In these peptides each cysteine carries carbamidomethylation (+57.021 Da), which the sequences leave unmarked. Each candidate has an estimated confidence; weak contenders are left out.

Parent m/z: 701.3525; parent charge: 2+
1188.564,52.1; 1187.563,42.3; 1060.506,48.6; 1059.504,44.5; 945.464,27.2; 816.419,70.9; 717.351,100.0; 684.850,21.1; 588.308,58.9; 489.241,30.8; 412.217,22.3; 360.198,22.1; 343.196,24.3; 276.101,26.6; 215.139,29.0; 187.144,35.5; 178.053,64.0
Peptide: LTGANEVEVEGQR
Estimated probability: 0.99
Mods: none; Theoretical neutral mass: 1400.6896 Da; Error: +0.6 ppm; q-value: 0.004; Measured neutral mass: 1400.690 Da
Identified fragments: y3 at 360.198, y4 at 489.241, y5 at 588.308, y6 at 717.351, y7 at 816.419, y8 at 945.464, y9 at 1059.504, y11 at 1187.563, b2 at 215.139, b4 at 343.196, a2 at 187.144, y9 M+1 at 1060.506, y11 M+1 at 1188.564

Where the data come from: Sample conditions: material: biological traces on historical clothing; extract: SDS-PAGE single band, trypsin digest. Protease used: trypsin. The mass spectrometer was Orbitrap Astral.